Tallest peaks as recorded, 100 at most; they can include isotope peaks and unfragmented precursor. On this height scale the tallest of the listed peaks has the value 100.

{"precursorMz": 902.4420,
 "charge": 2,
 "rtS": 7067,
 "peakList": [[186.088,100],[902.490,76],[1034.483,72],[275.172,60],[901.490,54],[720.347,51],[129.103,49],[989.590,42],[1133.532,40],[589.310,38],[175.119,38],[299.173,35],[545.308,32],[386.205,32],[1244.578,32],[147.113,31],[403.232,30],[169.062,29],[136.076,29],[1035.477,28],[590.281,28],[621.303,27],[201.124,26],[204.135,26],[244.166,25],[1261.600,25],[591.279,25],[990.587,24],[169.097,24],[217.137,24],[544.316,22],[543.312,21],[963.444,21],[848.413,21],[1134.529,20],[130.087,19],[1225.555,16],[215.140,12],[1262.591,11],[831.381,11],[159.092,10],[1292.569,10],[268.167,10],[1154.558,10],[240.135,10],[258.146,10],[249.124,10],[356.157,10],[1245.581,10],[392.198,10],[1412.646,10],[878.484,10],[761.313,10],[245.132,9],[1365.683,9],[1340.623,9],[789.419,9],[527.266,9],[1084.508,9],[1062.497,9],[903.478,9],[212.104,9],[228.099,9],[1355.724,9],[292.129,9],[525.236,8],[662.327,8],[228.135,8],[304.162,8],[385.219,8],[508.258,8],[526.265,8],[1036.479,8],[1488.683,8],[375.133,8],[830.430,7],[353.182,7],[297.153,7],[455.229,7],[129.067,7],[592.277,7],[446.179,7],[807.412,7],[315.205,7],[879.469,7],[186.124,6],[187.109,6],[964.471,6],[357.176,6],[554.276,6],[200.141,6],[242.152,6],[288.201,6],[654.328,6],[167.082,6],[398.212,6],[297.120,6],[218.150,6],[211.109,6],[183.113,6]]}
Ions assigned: 147.11 -> y(1) | 204.14 -> y(2) | 275.17 -> y(3) | 403.23 -> y(4) | 589.31 -> y(5) | 720.35 -> y(6) | 848.41 -> y(7) | 963.44 -> y(8) | 1034.48 -> y(9) | 1133.53 -> y(10) | 1261.60 -> y(11) | 186.09 -> b(2) | 299.17 -> b(3) | 386.21 -> b(4) | 129.10 -> y(1)-H2O | 130.09 -> y(1)-NH3 | 186.12 -> y(2)-H2O | 187.11 -> y(2)-NH3 | 258.15 -> y(3)-NH3 | 385.22 -> y(4)-H2O | 831.38 -> y(7)-NH3 | 1244.58 -> y(11)-NH3 | 1488.68 -> y(13)-NH3 | 169.06 -> b(2)-NH3 | 526.27 -> b(5)-NH3 | 654.33 -> b(6)-NH3 | 129.07 -> internal AG | 183.11 -> internal LS-H2O | 200.14 -> internal QV-CO | 201.12 -> internal LS | 228.14 -> internal QV | 242.15 -> internal QL | 375.13 -> internal DQM | 159.09 -> imm W | 1035.48 -> y(9) isotope | 1036.48 -> y(9) 2nd isotope | 1134.53 -> y(10) isotope | 1245.58 -> y(11)-NH3 isotope
Sequence: GQLSR(cit)QVADQMWQAGK (high)
Modified residues: citrullination on R5
Chemical formula: C76H122N24O25S
Calculated mass: 1802.8734 Da
Precursor mass error: -2.2 ppm
Bond coverage: 14 of 15
Source protein: Protein YIPF3 (YIPF3, Q9GZM5)
Protein positions: 87-102
Species: Homo sapiens
Observed mass: 1802.869 Da
Residues whose order the peaks leave open: G1-Q2

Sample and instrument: The biological source of the sample is Homo sapiens. Recorded for this sample: material: colon mucosa biopsy; clinical group: rheumatoid arthritis, gastrointestinal healthy; method: label-free LC-MS/MS, Q Exactive Plus, positive DDA. Protease for the digest: trypsin. Peptide fragmentation: HCD.